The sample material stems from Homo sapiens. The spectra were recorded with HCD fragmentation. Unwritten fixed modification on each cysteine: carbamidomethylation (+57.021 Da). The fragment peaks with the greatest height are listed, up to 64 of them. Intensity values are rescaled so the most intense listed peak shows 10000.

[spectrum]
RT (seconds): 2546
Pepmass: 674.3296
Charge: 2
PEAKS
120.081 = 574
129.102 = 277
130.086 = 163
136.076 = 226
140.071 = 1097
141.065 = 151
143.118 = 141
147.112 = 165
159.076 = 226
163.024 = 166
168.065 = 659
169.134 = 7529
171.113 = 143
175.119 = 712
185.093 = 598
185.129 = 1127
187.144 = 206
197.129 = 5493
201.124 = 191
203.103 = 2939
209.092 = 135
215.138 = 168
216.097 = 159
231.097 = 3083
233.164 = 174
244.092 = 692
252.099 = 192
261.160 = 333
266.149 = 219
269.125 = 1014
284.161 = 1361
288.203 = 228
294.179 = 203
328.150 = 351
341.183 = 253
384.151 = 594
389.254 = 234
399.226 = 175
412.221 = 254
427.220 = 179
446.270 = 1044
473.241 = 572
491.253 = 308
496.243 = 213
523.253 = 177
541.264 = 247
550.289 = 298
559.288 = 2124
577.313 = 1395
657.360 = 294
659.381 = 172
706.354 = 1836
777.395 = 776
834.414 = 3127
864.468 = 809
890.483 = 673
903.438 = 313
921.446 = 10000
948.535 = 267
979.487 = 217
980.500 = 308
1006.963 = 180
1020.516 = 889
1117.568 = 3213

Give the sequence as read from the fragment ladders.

The neutral mass is 1346.645 Da for the 2+ precursor at m/z 674.3296.

Start at 19.018 (water plus a proton) and follow the y series from the C-terminus:
y1 175.119: +156.101 = R
y2 288.203: +113.084 = L/I
y3 389.254: +101.051 = T
y4 446.270: +57.016 = G
y5 577.313: +131.043 = M
y6 706.354: +129.041 = E
y7 777.395: +71.041 = A
y8 834.414: +57.019 = G
y9 921.446: +87.032 = S
y10 1020.516: +99.070 = V
y11 1117.568: +97.052 = P
Final y -> MH+: 230.08 = a gap, perhaps E + T

b series, N-terminal end first, starting from the mass of a proton (1.007):
b2 231.097: +230.090 = a gap, perhaps E + T, or M + V
b3 328.150: +97.053 = P
b4 427.220: +99.070 = V

Reading, N- to C-terminus: (230.090 Da)PVSGAEMGTLR (unresolved stretches are given as masses). L = Leu or Ile.

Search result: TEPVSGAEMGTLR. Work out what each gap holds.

- TE: calculated 230.090, observed 230.090
Peptide mass: 1346.650 Da (calculated).

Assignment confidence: 99%
Annotated peaks: 141.07: int. GT-H2O; 159.08: int. GT; 169.13: int. PV-CO; 175.12: y1; 187.14: int. TL-CO; 197.13: int. PV; 203.10: a2; 215.14: int. TL; 216.10: int. SGA; 231.10: b2; 266.15: int. PVS-H2O; 284.16: int. PVS; 288.20: y2; 328.15: b3; 341.18: int. PVSG; 389.25: y3; 399.23: a4; 412.22: int. PVSGA; 427.22: b4; 446.27: y4; 496.24: b5-H2O; 541.26: int. PVSGAE; 559.29: y11(2+); 577.31: y5; 706.35: y6; 777.40: y7; 834.41: y8; 903.44: y9-H2O; 921.45: y9; 1020.52: y10; 1117.57: y11